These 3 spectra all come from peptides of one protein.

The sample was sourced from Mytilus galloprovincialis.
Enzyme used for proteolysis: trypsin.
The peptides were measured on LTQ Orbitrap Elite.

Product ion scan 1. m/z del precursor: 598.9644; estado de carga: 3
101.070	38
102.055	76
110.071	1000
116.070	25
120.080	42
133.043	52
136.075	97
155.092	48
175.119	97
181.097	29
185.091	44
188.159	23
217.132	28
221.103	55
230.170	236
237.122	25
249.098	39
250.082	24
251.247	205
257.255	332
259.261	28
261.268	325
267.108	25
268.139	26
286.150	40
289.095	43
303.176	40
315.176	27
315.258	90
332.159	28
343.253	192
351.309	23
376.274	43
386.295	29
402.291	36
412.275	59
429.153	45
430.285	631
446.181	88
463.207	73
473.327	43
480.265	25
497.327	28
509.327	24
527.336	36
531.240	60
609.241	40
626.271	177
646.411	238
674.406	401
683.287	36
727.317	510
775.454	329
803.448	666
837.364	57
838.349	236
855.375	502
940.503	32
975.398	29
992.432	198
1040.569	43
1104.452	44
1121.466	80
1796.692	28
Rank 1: [+229.1629]-ISPFEHQTYC[+57.0215]QR - 0.99
Assignments: 101.070 -> imm(Q), 102.055 -> imm(E), 110.071 -> imm(H), 120.080 -> imm(F), 133.043 -> imm(C(cam)), 136.075 -> imm(Y), 175.119 -> y1, 185.091 -> SP internal, 230.170 -> cleaved tag, 249.098 -> EH-H2O internal, 267.108 -> EH internal, 286.150 -> y2-NH3, 289.095 -> C[+57.0215]Q internal, 303.176 -> y2, 315.258 -> a1, 332.159 -> SPF internal, 343.253 -> b1, 402.291 -> a2, 412.275 -> b2-H2O, 430.285 -> b2, 446.181 -> y3-NH3, 463.207 -> y3, 509.327 -> b3-H2O, 527.336 -> b3, 609.241 -> y4-NH3, 626.271 -> y4, 646.411 -> a4, 674.406 -> b4, 727.317 -> y5, 775.454 -> a5, 803.448 -> b5, 837.364 -> y6-H2O, 838.349 -> y6-NH3, 855.375 -> y6, 940.503 -> b6, 992.432 -> y7, 1104.452 -> y8-NH3, 1121.466 -> y8

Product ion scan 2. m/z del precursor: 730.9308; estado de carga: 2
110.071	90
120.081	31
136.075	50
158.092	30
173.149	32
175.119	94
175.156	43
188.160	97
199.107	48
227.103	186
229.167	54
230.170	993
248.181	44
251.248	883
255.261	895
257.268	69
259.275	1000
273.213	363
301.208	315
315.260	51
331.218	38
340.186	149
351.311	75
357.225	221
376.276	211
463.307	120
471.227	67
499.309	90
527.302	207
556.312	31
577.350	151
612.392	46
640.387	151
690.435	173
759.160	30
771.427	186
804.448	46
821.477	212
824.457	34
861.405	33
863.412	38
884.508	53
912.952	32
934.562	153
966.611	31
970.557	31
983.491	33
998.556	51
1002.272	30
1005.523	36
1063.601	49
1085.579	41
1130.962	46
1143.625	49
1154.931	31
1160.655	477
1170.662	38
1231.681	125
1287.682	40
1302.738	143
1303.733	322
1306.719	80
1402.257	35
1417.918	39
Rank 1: [+229.1629]-APEIMLNSK[+229.1629] - 0.99
Assignments: 230.170 -> cleaved tag, 273.213 -> a1, 301.208 -> b1, 340.186 -> PEI internal, 376.276 -> y1, 463.307 -> y2, 471.227 -> PEIM internal, 499.309 -> a3, 527.302 -> b3, 577.350 -> y3, 612.392 -> a4, 640.387 -> b4, 690.435 -> y4, 771.427 -> b5, 804.448 -> y5-NH3, 821.477 -> y5, 884.508 -> b6, 934.562 -> y6, 970.557 -> a7, 998.556 -> b7, 1063.601 -> y7, 1085.579 -> b8, 1143.625 -> y8-NH3, 1160.655 -> y8

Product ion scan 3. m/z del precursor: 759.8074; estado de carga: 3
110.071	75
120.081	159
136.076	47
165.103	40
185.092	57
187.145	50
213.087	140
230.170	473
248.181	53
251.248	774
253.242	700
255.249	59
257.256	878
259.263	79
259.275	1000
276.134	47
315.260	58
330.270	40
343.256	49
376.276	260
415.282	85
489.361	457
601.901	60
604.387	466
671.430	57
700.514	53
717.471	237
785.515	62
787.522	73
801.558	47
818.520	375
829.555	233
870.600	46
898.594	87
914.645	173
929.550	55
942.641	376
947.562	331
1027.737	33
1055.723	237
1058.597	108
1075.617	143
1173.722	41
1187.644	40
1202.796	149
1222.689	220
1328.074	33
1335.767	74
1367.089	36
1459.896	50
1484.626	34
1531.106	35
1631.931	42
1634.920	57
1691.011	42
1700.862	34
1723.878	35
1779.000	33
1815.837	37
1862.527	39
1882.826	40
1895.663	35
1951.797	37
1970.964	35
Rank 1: [+229.1629]-LK[+229.1629]ELIFQETLDLK[+229.1629] - 0.99
Assignments: 120.081 -> imm(F), 230.170 -> cleaved tag, 276.134 -> FQ internal, 315.260 -> a1, 343.256 -> b1, 376.276 -> y1, 415.282 -> b3++, 489.361 -> y2, 601.901 -> b6++, 604.387 -> y3, 700.514 -> b2, 717.471 -> y4, 801.558 -> a3, 818.520 -> y5, 829.555 -> b3, 914.645 -> a4, 929.550 -> y6-H2O, 942.641 -> b4, 947.562 -> y6, 1055.723 -> b5, 1058.597 -> y7-NH3, 1075.617 -> y7, 1202.796 -> b6, 1222.689 -> y8, 1335.767 -> y9, 1459.896 -> b8

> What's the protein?
Mitogen-activated protein kinase (MGAL_10B053474, A0A8B6BY54).

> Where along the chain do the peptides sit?
ISPFEHQTYCQR (216-227), APEIMLNSK (355-363), LKELIFQETLDLK (503-515).

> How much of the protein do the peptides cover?
34/522 residues (7%).